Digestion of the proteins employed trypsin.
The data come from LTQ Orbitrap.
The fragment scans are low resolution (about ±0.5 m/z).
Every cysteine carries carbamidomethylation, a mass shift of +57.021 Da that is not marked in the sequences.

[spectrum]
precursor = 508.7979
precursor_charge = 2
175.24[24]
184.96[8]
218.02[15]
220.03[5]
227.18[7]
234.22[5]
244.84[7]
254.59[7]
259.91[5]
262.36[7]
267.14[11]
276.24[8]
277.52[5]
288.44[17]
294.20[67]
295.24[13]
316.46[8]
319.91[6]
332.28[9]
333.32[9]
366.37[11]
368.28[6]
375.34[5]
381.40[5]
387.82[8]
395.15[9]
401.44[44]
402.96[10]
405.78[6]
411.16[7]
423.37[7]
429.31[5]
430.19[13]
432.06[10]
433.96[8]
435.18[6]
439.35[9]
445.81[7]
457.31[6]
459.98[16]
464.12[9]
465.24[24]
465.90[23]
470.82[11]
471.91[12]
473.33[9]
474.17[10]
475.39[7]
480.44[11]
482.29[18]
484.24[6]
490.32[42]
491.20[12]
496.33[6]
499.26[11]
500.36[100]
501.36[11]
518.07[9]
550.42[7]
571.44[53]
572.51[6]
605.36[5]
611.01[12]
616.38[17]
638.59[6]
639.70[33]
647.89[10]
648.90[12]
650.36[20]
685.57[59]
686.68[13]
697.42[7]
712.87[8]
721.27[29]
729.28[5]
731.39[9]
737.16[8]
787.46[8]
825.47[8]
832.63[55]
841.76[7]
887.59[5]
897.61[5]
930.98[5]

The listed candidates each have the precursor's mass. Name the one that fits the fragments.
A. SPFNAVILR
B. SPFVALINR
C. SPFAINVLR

Candidate A. Match counts for b and y ions: 13 for A, 6 for B and 10 for C.

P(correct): 99%
Annotated peaks: 685.57 [y6+], 832.63 [y7+], 571.44 [y5+], 401.44 [y3+], 175.24 [y1+], 288.44 [y2+], 616.38 [b6+], 686.68 [y6+ 13C], 332.28 [b3+], 825.47 [b8-NH3+], 572.51 [y5+ 13C], 429.31 [b4-NH3+]